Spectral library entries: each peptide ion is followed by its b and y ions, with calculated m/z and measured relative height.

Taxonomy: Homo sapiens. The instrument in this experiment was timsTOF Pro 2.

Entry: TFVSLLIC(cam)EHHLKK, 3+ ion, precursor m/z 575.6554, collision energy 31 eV
525.351 658 y4
589.329 807 y9²⁺
645.871 541 y10²⁺
689.387 724 y11²⁺
738.921 799 y12²⁺
789.927 466 b13²⁺
812.456 999 y13²⁺
951.483 350 y7
1064.567 616 y8
1177.651 491 y9

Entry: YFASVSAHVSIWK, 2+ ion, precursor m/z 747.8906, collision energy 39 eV
311.139 450 b2
333.192 390 y2
382.176 284 b3
446.276 193 y3
469.208 670 b4
533.308 238 y4
568.277 356 b5
655.309 390 b6
769.436 420 y6
840.473 333 y7
863.405 246 b8
927.505 999 y8
962.473 375 b9
1026.573 840 y9
1049.505 227 b10
1113.605 356 y10
1162.589 284 b11
1184.642 178 y11
1331.711 95 y12
1348.668 401 b12

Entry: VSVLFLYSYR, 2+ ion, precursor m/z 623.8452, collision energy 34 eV
399.260 312 b4
425.214 260 y3
546.329 316 b5
588.278 476 y4
701.362 556 y5
848.430 999 y6
961.514 240 y7
1060.583 280 y8
1147.615 156 y9

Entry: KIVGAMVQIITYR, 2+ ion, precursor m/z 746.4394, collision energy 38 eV
341.255 275 b3
439.230 849 y3
469.313 608 b5
552.314 941 y4
665.398 458 y5
699.422 441 b7
793.457 483 y6
827.481 391 b8
892.525 483 y7
940.565 708 b9
1023.566 924 y8
1094.603 425 y9
1151.624 999 y10
1154.697 183 b11
1250.693 633 y11
1363.777 624 y12

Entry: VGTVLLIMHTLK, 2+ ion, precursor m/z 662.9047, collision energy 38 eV
258.145 300 b3
357.213 255 b4
361.245 833 y3
470.297 294 b5
498.303 294 y4
583.381 272 b6
629.344 494 y5
696.465 344 b7
742.428 705 y6
827.506 233 b8
855.512 999 y7
968.596 994 y8
1065.613 283 b10
1067.665 239 y9
1168.712 294 y10
1225.734 366 y11

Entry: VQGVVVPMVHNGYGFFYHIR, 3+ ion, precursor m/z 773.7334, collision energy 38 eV
228.134 788 b2
285.156 451 b3
384.224 283 b4
483.293 530 b5
523.794 999 b10²⁺
580.288 608 y9²⁺
719.369 819 b14²⁺
735.394 692 y5
755.373 421 y12²⁺
820.893 265 y13²⁺
869.420 945 y14²⁺
918.954 608 y15²⁺
939.484 638 y7
968.488 415 y16²⁺
1046.533 385 y18²⁺
1102.547 66 y8
1159.568 349 y9
1273.611 800 y10

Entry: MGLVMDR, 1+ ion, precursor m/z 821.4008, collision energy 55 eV
290.146 565 y2
302.153 748 b3
401.222 999 b4
421.186 377 y3
520.255 440 y4
633.339 588 y5

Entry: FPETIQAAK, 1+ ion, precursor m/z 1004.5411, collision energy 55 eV
218.150 999 y2
417.246 681 y4
475.219 260 b4
530.330 545 y5
588.303 156 b5
631.377 409 y6
760.420 272 y7
787.398 428 b7
857.473 221 y8

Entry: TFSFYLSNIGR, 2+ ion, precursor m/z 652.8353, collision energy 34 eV
546.299 679 y5
659.383 999 y6
822.447 509 y7
969.515 759 y8
1056.547 559 y9

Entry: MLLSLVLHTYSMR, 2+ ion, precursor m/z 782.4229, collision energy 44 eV
245.132 502 b2
358.216 619 b3
393.191 480 y3
445.248 340 b4
556.255 50 y4
558.332 312 b5
657.302 698 y5
657.400 458 b6
794.361 999 y6
907.445 396 y7
907.543 223 b8
1006.514 703 y8
1119.598 380 y9
1206.630 357 y10
1319.714 223 y11

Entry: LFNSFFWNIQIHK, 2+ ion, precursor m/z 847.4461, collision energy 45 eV
284.172 659 y2
375.203 624 b3
397.256 513 y3
462.235 791 b4
525.314 846 y4
609.303 437 b5
638.398 999 y5
752.441 721 y6
756.372 860 b6
938.521 465 y7
942.451 160 b7
1056.494 340 b8
1085.589 527 y8
1169.578 506 b9
1232.657 361 y9
1319.690 69 y10
1433.732 354 y11
1580.801 250 y12

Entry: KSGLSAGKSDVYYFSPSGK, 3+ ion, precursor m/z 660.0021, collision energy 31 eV
388.219 357 y4
475.251 999 y5
597.312 440 b12²⁺
622.320 450 y6
678.843 300 b13²⁺
729.425 513 b8
752.378 383 b14²⁺
785.383 181 y7
931.484 52 b10
948.446 362 y8
1030.553 52 b11
1047.515 197 y9
1162.542 383 y10
1193.616 155 b12
1249.573 238 y11
1377.668 393 y12

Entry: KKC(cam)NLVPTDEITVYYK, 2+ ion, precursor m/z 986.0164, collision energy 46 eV
310.176 943 y2
572.308 591 y4
644.355 774 b5
743.423 802 b6
915.482 760 y7
1228.610 999 y10
1298.677 591 b11
1327.678 929 y11

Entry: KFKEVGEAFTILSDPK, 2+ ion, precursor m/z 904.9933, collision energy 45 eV
244.166 622 y2
446.225 792 y4
559.309 999 y5
889.478 339 b8
920.509 452 y8
1177.610 236 y11
1250.678 471 b11
1276.678 264 y12
1565.821 245 b14